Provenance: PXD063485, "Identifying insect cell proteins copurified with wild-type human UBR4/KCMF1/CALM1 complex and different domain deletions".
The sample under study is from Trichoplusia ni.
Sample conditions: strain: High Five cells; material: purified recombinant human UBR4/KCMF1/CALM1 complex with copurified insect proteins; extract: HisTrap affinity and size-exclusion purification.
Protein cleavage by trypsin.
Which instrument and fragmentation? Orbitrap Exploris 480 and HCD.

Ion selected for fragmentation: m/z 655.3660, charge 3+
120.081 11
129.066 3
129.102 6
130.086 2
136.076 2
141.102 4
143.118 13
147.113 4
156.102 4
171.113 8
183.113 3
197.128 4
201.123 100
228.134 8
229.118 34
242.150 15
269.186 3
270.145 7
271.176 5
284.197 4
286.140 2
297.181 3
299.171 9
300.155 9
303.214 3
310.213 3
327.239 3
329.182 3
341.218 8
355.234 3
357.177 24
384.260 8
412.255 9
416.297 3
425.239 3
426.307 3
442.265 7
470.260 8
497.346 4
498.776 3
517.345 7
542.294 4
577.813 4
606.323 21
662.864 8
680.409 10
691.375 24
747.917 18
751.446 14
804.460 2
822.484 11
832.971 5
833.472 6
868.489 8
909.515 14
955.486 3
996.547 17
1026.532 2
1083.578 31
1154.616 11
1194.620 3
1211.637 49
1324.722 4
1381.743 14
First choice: DIAGLLGIGASSSAAYTLRK
Assignment confidence: 99%
Other possibilities: -
Modified residues: none; Calculated monoisotopic mass: 1963.0738 Da; Precursor mass error: +1.2 ppm; Protein's organism: Trichoplusia ni; Neutral mass: 1963.076 Da; Stretches of unproven order: D1-I2
Assignments:
AG internal: 129.066
y1-H2O: 129.102
y1-NH3: 130.086
immonium Y: 136.076
GL-CO internal: 143.118
y1: 147.113
GL internal: 171.113
a2: 201.123
GIG internal: 228.134
b2: 229.118
IAG internal: 242.150
GLL internal: 284.197
GIGA internal: 299.171
b3: 300.155
y2: 303.214
a4: 329.182
GLLG internal: 341.218
IAGL internal: 355.234
b4: 357.177
y3: 416.297
a5: 442.265
b5: 470.260
y9++: 498.776
y4: 517.345
y10++: 542.294
y11++: 577.813
y12++: 606.323
y13++: 662.864
y5: 680.409
y14++: 691.375
y15++: 747.917
y6: 751.446
y16++: 804.460
y7: 822.484
y17++: 832.971
y17++ M+1: 833.472
y18++: 868.489
y8: 909.515
y9: 996.547
y10: 1083.578
y11: 1154.616
y12-NH3: 1194.620
y12: 1211.637
y13: 1324.722
y14: 1381.743